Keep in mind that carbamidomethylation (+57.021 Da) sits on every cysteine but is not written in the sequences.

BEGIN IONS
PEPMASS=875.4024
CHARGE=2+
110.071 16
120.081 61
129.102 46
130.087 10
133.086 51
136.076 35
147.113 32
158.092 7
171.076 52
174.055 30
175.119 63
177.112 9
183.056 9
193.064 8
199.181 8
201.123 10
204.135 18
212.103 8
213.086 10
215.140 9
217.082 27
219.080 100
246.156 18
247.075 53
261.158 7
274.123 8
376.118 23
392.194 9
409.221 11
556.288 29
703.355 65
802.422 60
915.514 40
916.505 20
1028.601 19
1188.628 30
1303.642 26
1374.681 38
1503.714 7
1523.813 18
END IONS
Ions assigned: 175.119 y_1, 246.156 y_2, 409.221 y_3, 556.288 y_4, 703.355 y_5, 802.422 y_6, 915.514 y_7, 1028.601 y_8, 1188.628 y_9, 1303.642 y_10, 1374.681 y_11, 1503.714 y_12, 247.075 b_2, 376.118 b_3, 158.092 y_1-NH3, 392.194 y_3-NH3, 219.080 a_2, 274.123 internal CL, 120.081 imm(F), 136.076 imm(Y)
Top candidate: DMEADCLLVFFYAR, probability 0.50; else DMEADCILVFFYAR, probability 0.50
The sequence fits with Ile and with Leu.

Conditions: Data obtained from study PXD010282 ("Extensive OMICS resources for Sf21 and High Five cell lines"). Organisms in this study: Spodoptera frugiperda and Trichoplusia ni. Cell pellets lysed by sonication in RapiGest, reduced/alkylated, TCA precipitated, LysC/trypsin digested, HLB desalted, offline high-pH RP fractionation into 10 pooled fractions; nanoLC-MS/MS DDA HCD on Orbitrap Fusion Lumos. Proteolytic enzyme: trypsin. Charge deconvolution was applied to those fragments whose charge was readable.